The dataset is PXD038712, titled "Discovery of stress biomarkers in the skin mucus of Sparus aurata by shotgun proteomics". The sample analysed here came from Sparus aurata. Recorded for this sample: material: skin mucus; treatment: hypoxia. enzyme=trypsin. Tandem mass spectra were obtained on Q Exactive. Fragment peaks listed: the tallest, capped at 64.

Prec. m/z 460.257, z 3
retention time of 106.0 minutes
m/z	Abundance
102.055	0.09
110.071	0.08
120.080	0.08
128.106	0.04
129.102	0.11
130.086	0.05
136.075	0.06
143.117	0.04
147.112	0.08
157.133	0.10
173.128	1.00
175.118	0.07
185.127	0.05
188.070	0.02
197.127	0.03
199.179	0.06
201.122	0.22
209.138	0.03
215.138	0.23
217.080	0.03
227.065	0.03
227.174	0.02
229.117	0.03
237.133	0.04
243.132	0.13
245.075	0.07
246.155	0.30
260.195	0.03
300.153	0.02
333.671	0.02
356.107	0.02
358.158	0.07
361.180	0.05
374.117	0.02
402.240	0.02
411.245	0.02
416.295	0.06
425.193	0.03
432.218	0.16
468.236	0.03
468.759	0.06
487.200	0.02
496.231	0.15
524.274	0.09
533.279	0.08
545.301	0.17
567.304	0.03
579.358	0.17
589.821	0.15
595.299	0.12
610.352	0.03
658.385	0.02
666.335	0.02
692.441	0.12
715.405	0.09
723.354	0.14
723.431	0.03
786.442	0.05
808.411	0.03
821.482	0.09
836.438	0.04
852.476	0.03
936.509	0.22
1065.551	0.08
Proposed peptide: SLLEDELYRLK (0.99)
Theoretical neutral mass: 1377.7504 Da | Bond coverage: 9 of 10 | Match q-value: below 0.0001 | Species: Sparus aurata | Observed mass: 1377.749 Da
Annotation:
173.13,a2
215.14,int(LE-CO)
936.51,y7
201.12,b2
579.36,y4
589.82,y9²⁺
243.13,int(LE)
692.44,y5
129.10,y1-H2O
102.06,E immonium
821.48,y6
524.27,y8-H2O²⁺
533.28,y8²⁺
1065.55,y8
147.11,y1
358.16,int(LED)
245.08,int(ED)
416.30,y3
468.76,y7²⁺
136.08,Y immonium
199.18,int(LL-CO)
130.09,y1-NH3
217.08,int(ED-CO)
260.20,y2
227.07,int(ED-H2O)
374.12,int(EDE)
487.20,int(LEDE)
402.24,y6-H2O²⁺
411.25,y6²⁺
227.17,int(LL)
356.11,int(EDE-H2O)
Probably mixed in: HVGMAVAGLLADAR (3+, m/z 460.92): y1 175.12, b2 237.13, y2 246.16, y3 361.18, b4 425.19, y4 432.22, b5 496.23, y5 545.30, b6 595.30, y6 658.39, b7 666.34, y7 715.41, b8 723.35, y8 786.44, b9 836.44